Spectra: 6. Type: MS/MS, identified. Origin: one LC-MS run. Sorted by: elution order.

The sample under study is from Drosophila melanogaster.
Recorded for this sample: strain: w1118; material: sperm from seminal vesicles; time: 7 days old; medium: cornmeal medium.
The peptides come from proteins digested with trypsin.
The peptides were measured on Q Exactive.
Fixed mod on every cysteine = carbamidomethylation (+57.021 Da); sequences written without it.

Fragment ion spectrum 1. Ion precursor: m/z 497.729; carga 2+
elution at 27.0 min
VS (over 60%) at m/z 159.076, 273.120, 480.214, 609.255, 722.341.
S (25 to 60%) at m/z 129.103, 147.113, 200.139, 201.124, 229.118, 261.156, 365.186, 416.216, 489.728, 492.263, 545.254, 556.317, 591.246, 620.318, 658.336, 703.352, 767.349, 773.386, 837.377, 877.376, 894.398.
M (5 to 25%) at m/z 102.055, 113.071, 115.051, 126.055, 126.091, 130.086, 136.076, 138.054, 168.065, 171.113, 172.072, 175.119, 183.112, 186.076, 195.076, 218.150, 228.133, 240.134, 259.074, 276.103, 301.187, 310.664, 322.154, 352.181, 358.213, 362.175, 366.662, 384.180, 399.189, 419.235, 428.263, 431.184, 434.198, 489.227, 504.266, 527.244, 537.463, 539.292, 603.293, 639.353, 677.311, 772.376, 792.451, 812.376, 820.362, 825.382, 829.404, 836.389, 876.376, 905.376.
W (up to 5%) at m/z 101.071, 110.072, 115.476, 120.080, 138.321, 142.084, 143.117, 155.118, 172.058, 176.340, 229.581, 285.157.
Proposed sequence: TGNLEDM[+15.9949]AK, 99%
Chemical formula: C39H67N11O17S; Theoretical neutral mass: 993.4437 Da; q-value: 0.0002
Assigned peaks:
immonium E: 102.055
y1-H2O: 129.103
y1-NH3: 130.086
y1: 147.113
b2: 159.076
y2-H2O: 200.139
y2-NH3: 201.124
y2: 218.150
b3: 273.120
GNL internal: 285.157
y3-CH4SO: 301.187
y3: 365.186
y4-CH4SO: 416.216
y4: 480.214
y5-CH4SO: 545.254
y5-H2O: 591.246
y5: 609.255
y6: 722.341
y8-CH4SO: 829.404
y7: 836.389
y8-NH3: 876.376

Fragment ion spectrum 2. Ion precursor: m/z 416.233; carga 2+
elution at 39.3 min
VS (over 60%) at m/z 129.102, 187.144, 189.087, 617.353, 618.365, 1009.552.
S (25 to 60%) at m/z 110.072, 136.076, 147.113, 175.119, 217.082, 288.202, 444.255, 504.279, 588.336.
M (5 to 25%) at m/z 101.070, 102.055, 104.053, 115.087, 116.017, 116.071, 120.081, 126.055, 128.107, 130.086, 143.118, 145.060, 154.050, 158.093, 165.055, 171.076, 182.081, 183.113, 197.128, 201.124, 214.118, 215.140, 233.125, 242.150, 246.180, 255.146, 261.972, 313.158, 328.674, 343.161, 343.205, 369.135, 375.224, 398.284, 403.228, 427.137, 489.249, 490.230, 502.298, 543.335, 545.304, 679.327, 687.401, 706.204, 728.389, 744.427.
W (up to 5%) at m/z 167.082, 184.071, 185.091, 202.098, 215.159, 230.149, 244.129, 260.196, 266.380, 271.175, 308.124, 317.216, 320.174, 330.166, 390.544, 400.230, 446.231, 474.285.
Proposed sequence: SGVNVEVK, 90%
Chemical formula: C35H62N10O13; Theoretical neutral mass: 830.4498 Da; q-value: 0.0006
Assigned peaks:
immonium E: 102.055
y1-H2O: 129.102
y1-NH3: 130.086
b2: 145.060
y1: 147.113
b3: 244.129
y2: 246.180
y3: 375.224
y4: 474.285
y5: 588.336
y6: 687.401
y7: 744.427

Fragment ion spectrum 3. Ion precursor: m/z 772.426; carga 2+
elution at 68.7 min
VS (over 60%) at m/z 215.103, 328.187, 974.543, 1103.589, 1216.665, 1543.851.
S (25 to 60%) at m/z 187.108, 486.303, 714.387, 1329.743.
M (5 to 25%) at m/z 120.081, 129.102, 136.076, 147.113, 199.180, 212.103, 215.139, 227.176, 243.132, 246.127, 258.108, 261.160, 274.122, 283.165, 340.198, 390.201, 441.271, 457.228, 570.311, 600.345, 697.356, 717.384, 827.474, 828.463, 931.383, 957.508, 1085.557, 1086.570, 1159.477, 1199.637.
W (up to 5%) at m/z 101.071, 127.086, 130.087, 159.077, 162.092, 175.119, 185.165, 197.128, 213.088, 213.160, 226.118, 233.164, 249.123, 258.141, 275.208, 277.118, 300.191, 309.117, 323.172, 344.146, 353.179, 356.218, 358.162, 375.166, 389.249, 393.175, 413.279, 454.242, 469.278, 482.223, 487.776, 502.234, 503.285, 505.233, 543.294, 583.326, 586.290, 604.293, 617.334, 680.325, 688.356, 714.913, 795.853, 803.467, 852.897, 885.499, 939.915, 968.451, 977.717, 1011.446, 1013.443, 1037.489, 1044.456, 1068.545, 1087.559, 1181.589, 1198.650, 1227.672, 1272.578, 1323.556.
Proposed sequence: DVIIEFLNNPNKK, 99%
Chemical formula: C70H114N18O21; Theoretical neutral mass: 1542.8406 Da; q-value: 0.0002
Assigned peaks:
immonium F: 120.081
y1-H2O: 129.102
y1-NH3: 130.087
y1: 147.113
VI-CO internal: 185.165
a2: 187.108
II-CO internal: 199.180
NP internal: 212.103
VI internal: 213.160
b2: 215.103
IE-CO internal: 215.139
II internal: 227.176
FL-CO internal: 233.164
IE internal: 243.132
EF-CO internal: 249.123
FL internal: 261.160
y2: 275.208
EF internal: 277.118
a3: 300.191
b3: 328.187
PNK internal: 340.198
IIE internal: 356.218
y3: 389.249
IEF internal: 390.201
b4: 441.271
NPNK internal: 454.242
y4-NH3: 469.278
y4: 486.303
y8^2+: 487.776
IIEF internal: 503.285
y9-H2O^2+: 543.294
b5: 570.311
y5-NH3: 583.326
y5: 600.345
y6-NH3: 697.356
y6: 714.387
y12^2+: 714.913
b6: 717.384
y7: 827.474
y8-NH3: 957.508
y8: 974.543
y9: 1103.589
y10-H2O: 1198.650
y10-NH3: 1199.637
y10: 1216.665
y11: 1329.743
p: 1543.851

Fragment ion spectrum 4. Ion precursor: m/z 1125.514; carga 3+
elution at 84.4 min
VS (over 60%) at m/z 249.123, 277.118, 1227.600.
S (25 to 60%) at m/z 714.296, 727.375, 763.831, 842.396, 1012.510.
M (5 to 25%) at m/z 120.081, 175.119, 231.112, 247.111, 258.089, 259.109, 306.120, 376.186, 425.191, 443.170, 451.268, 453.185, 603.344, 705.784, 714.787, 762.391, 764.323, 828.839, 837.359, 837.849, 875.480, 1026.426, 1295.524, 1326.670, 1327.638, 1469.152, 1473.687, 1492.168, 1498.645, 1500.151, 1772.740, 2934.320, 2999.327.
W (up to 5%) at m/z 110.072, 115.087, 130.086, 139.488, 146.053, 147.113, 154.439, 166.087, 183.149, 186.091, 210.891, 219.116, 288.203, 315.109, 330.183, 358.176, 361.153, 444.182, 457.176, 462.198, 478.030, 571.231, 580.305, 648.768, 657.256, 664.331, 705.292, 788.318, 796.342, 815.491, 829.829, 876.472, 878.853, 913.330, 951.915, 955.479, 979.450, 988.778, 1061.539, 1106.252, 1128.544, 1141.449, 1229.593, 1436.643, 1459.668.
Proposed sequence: EFVPCGQWM[+15.9949]HIDATNVM[+15.9949]VTNGIDFEYLR, 90%
Chemical formula: C149H220N38O46S3; Theoretical neutral mass: 3373.5206 Da; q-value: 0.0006
Assigned peaks:
immonium H: 110.072
immonium F: 120.081
y1: 175.119
VM[+15.9949]-CO internal: 219.116
VM[+15.9949] internal: 247.111
a2: 249.123
PC internal: 258.089
b2-H2O: 259.109
b2: 277.118
y2: 288.203
PCG internal: 315.109
b3-H2O: 358.176
NVM[+15.9949] internal: 361.153
b3: 376.186
PCGQ internal: 443.170
y3: 451.268
TNVM[+15.9949] internal: 462.198
y4: 580.305
y5: 727.375
y6: 842.396
y7: 955.479
y8: 1012.510
y10: 1227.600
y11: 1326.670
y12: 1473.687
b12-H2O: 1498.645
y25^2+: 1500.151
y25: 2999.327

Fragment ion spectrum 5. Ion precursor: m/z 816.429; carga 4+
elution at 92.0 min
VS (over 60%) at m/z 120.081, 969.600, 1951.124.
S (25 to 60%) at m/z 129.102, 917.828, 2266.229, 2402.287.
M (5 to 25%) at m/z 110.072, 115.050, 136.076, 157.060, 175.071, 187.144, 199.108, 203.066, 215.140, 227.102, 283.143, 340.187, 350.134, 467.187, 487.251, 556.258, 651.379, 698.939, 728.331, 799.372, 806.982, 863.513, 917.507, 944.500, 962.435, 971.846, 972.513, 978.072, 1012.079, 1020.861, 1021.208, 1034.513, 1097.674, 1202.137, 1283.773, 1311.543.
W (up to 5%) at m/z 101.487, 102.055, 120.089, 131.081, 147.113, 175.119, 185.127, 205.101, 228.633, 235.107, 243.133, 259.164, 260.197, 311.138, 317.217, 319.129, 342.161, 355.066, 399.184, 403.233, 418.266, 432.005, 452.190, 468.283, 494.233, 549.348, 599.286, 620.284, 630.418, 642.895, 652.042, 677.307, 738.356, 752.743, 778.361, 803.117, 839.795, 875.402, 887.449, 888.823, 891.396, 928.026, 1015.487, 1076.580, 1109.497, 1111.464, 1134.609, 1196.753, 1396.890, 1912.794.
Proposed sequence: SDFYSFIHNEAPELTDLSVKPEILVTGIK, 99%
Chemical formula: C150H232N34O47; Theoretical neutral mass: 3261.6809 Da; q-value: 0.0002
Assigned peaks:
immonium E: 102.055
immonium H: 110.072
immonium F: 120.081
y1-H2O: 129.102
immonium Y: 136.076
y1: 147.113
a2: 175.071
LT-CO internal: 187.144
PE-CO internal: 199.108
b2: 203.066
LT internal: 215.140
PE internal: 227.102
SF internal: 235.107
EL internal: 243.133
y2: 260.197
FY-CO internal: 283.143
FY internal: 311.138
y3: 317.217
PEL internal: 340.187
b3: 350.134
y4: 418.266
HNEA internal: 452.190
KPEI internal: 468.283
IHNE internal: 494.233
y10^2+: 549.348
PELTD internal: 556.258
y6: 630.418
y18^3+: 651.379
y13^2+: 698.939
y15^2+: 806.982
y16^2+: 863.513
y25^3+: 917.507
y17^2+: 928.026
y9: 969.600
y26^3+: 971.846
y19^2+: 1012.079
y27^3+: 1020.861
y10: 1097.674
b9: 1111.464
y11: 1196.753
y22^2+: 1202.137
y12: 1283.773
b11: 1311.543
y13: 1396.890
y21: 2266.229

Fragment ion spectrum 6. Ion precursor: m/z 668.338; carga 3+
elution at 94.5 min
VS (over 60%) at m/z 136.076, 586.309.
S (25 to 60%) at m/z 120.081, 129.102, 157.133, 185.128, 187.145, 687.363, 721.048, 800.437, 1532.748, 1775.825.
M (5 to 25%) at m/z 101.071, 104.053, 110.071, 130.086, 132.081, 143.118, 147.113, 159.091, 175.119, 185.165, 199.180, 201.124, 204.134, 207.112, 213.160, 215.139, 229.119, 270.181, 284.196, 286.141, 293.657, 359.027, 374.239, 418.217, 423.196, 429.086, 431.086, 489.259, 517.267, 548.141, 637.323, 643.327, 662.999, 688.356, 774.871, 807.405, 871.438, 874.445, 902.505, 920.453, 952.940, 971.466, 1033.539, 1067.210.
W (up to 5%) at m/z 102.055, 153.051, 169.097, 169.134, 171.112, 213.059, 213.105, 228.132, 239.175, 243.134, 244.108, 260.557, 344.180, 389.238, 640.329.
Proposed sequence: KLELCYYLSDDTIEIK, 90%
Chemical formula: C90H143N19O30S; Theoretical neutral mass: 2001.9969 Da; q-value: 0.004
Assigned peaks:
immonium E: 102.055
y1-H2O: 129.102
y1-NH3: 130.086
immonium Y: 136.076
y1: 147.113
y3: 389.238
y9^2+: 517.267
b6: 807.405
y8: 920.453
y9: 1033.539